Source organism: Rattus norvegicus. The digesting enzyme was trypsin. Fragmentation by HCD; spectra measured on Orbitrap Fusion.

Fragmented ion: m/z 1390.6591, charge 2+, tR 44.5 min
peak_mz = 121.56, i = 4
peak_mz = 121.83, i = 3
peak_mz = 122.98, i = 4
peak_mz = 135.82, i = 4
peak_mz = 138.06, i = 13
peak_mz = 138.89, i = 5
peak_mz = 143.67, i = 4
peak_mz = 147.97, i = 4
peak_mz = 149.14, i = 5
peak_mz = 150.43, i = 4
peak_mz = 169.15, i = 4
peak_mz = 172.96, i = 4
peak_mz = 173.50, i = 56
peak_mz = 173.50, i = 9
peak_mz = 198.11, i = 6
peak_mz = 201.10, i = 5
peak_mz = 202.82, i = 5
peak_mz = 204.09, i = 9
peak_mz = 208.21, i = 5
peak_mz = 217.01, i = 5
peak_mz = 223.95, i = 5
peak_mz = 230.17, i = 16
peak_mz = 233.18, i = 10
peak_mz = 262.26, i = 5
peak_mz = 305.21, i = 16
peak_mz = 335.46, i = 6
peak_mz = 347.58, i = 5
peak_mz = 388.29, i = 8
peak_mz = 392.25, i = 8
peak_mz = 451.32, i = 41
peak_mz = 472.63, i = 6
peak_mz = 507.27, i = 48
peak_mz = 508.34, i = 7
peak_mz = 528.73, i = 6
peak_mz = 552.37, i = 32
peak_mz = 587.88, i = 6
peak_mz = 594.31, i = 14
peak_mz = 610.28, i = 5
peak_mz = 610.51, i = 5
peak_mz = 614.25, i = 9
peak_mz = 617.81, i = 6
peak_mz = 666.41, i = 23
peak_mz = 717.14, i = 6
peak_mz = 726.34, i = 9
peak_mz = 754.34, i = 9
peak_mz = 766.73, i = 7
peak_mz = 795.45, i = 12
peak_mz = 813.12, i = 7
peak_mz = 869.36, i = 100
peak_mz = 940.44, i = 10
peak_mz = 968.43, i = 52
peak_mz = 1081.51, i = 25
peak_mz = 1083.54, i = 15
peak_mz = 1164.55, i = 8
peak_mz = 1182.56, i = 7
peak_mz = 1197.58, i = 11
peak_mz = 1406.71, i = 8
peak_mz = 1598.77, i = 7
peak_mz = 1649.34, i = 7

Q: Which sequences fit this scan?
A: [+304.2071]-SDSC[+57.0215]DVLTGAC[+57.0215]LNC[+57.0215]QENTK[+304.2071]
How sure: secure
Competing matches: none

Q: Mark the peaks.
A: 305.21 = whole tag, 392.25 = b1, 451.32 = y1, 507.27 = b2, 552.37 = y2, 594.31 = b3, 666.41 = y3, 726.34 = a4, 754.34 = b4, 795.45 = y4, 869.36 = b5, 940.44 = a6, 968.43 = b6, 1081.51 = b7, 1083.54 = y6, 1164.55 = b8-H2O, 1182.56 = b8, 1197.58 = y7, 1598.77 = y11